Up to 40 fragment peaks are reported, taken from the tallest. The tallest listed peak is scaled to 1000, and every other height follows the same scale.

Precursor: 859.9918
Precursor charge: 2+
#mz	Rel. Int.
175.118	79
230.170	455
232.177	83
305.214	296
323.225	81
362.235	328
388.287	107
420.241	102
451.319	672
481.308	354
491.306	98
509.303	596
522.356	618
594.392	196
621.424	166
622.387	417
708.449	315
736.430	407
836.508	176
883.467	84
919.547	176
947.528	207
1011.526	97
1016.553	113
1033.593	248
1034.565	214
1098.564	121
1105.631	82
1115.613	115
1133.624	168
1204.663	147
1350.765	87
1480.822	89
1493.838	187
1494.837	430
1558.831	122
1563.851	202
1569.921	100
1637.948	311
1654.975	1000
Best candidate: (tmtpro)-GFINM(ox)QSVAK(tmtpro) (confidence 99%)
Modifications: a TMTpro tag on the N-terminus, oxidation on M5 and a TMTpro tag on K10 | Theoretical neutral mass: 1717.9682 Da | Matched intensity: 59% | Species: Mus musculus | Precursor neutral mass: 1717.969 Da | Order taken from the database: none
Fragment annotation: 451.319 y(1) | 522.356 y(2) | 621.424 y(3) | 708.449 y(4) | 836.508 y(5) | 362.235 b(1) | 509.303 b(2) | 622.387 b(3) | 736.430 b(4) | 883.467 b(5) | 1011.526 b(6) | 1098.564 b(7) | 919.547 y(6)-CH4SO | 1033.593 y(7)-CH4SO | 947.528 b(6)-CH4SO | 1133.624 b(8)-CH4SO | 1204.663 b(9)-CH4SO | 481.308 a(2) | 594.392 a(3) | 305.214 cleaved tag

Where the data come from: The sample was obtained from Mus musculus. Sample conditions: strain: C57BL/6J; genotype: wild type; mixed in run: ages 6, 15, 24 and 30 months. The proteins were cleaved with trypsin. Measurements were performed with Orbitrap Fusion Lumos as the instrument.